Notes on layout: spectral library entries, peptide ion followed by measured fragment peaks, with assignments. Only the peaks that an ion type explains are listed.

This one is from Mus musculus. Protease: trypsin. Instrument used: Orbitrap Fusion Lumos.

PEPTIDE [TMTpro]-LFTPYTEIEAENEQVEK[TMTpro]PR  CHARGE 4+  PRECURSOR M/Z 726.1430
	120.080;30 <Imm-F>
	136.075;18 <Imm-Y>
	175.118;17 <y1>
	272.171;15 <y2>
	305.214;42 <cleaved tag>
	390.303;13 <a1>
	418.298;55 <b1>
	565.366;48 <b2>
	638.418;7 <a3>
	648.403;27 <b3-18>
	666.414;100 <b3>
	816.927;12 <y11^2>
	833.515;9 <y4>
	873.468;7 <y12^2>
	926.529;13 <b5>
	932.579;8 <y5>
	1060.640;13 <y6>
	1303.728;18 <y8>
	1432.768;15 <y9>
	1503.806;20 <y10>
Assignment confidence: 99%

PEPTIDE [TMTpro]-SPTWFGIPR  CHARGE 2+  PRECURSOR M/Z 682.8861
	120.080;100 <Imm-F>
	158.092;24 <y1-17>
	159.091;62 <Imm-W>
	175.118;74 <y1>
	255.144;58 <y2-17>
	272.171;50 <y2>
	305.214;100 <cleaved tag>
	392.246;48 <b1>
	442.275;20 <y4>
	487.266;15 <y8^2>
	589.346;14 <y5>
	590.347;18 <b3>
	748.431;14 <a4>
	776.425;24 <b4>
	973.523;48 <y8>
	980.512;30 <b6>
Assignment confidence: 99%